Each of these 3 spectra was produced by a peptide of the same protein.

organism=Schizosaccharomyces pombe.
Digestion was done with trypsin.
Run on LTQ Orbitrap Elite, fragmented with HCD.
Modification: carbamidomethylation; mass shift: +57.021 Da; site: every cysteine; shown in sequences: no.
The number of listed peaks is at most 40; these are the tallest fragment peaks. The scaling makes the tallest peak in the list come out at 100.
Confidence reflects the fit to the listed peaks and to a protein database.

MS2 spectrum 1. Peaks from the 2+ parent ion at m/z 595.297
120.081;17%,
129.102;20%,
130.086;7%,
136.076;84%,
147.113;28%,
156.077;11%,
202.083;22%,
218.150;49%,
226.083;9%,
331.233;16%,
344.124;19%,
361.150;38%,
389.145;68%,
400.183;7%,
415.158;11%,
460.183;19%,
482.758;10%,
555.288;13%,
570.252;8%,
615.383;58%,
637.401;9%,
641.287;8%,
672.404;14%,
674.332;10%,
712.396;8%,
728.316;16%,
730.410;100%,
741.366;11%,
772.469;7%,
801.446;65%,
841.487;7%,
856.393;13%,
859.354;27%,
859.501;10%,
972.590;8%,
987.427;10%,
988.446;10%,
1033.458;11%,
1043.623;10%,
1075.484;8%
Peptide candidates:
1. [Gln->pyro-Glu]-QNYADGNLIAK	0.99
Peak labels:
- y1, 147.113
- y2, 218.150
- y3, 331.233
- y6, 615.383
- y7, 730.410
- y8, 801.446
- y9^2, 482.758
- b2, 226.083
- b3, 389.145
- b4, 460.183
- b8, 859.354
- y1-18, 129.102
- y1-17, 130.086
- y7-18, 712.396
- a3, 361.150
- internal DGNL, 400.183
- imm Y, 136.076

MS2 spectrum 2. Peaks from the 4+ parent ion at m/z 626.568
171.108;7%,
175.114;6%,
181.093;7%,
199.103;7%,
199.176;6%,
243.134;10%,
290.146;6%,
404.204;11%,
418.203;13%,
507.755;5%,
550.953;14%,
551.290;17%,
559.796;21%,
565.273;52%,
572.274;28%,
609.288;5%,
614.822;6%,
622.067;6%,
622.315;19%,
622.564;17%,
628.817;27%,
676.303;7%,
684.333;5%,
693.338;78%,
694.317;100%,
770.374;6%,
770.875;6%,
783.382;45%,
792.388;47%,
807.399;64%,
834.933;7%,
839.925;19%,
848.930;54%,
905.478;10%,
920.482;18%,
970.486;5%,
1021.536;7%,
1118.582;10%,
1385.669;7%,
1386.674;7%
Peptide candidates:
1. TKRPPDGFDEIEPTLIEFQDR	0.99
Peak labels:
- y2, 290.146
- y3, 418.203
- y4, 565.273
- y5, 694.317
- y6, 807.399
- y6^2, 404.204
- y7, 920.482
- y8, 1021.536
- y9, 1118.582
- y9^2, 559.796
- b9^2, 507.755
- b10^2, 572.274
- b11^2, 628.817
- b12, 1385.669
- b12^2, 693.338
- b14^2, 792.388
- b15^2, 848.930
- b16^2, 905.478
- y5-18, 676.303
- b12-18^2, 684.333
- b14-18^2, 783.382
- b15-18^2, 839.925
- parent-18^4, 622.067
- parent-17^4, 622.315
- internal EI, 243.134
- parent-17^4 iso1, 622.564
- b12 iso1, 1386.674

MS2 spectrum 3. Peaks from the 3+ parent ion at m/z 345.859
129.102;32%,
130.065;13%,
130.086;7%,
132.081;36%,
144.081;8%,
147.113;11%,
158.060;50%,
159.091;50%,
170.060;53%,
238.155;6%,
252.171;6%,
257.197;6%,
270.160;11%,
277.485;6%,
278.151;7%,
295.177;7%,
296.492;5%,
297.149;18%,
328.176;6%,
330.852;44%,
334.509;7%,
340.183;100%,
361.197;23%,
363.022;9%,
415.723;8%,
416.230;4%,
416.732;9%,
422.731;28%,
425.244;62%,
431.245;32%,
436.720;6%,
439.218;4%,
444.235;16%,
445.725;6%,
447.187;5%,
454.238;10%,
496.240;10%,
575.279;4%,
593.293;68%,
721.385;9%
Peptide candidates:
1. WKKPGYEK	0.99
Peak labels:
- y1, 147.113
- y3, 439.218
- y4, 496.240
- y5, 593.293
- y5^2, 297.149
- y6, 721.385
- y6^2, 361.197
- y7^2, 425.244
- y1-18, 129.102
- y1-17, 130.086
- y5-18, 575.279
- y7-17^2, 416.732
- b7-17^2, 436.720
- parent-17^3, 340.183
- internal KK, 257.197
- internal PGYE, 447.187
- imm W, 159.091

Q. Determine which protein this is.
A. Pre-mRNA-splicing factor cwf14 (cwf14, O74772).

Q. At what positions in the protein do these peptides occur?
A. TKRPPDGFDEIEPTLIEFQDR (9-29), QNYADGNLIAK (81-91), WKKPGYEK (92-99).

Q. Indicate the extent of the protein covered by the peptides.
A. 27% of the sequence (40 out of 146 residues).